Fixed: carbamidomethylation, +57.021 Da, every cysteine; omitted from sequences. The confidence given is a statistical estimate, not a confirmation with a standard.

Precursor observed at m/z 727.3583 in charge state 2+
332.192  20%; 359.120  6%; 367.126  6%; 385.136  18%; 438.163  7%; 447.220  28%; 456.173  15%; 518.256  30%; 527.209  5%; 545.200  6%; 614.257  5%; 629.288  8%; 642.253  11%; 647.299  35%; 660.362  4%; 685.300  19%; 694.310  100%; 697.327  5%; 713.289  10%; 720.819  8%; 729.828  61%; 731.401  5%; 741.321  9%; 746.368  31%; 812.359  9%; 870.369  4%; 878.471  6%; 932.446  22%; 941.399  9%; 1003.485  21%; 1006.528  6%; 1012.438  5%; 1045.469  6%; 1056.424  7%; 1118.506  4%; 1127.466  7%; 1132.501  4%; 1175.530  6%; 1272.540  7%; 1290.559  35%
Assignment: ASM[+15.9949]AAQFAAEATLR 90%
Elemental formula: C61H100N18O21S; Precursor error: -0.7 ppm; Bonds covered: 4 of 13; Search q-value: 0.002; Precursor neutral mass: 1452.702 Da; Residues whose order the peaks leave open: A1-A5, A9-R14
Annotated peaks: y6 = 660.362 | y7 = 731.401 | y8 = 878.471 | y9 = 1006.528

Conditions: Sample species: Arabidopsis thaliana. Recorded for this sample: extract: IgG bead affinity purification, in-gel tryptic digest. Digestion of the proteins employed trypsin. The data come from maXis.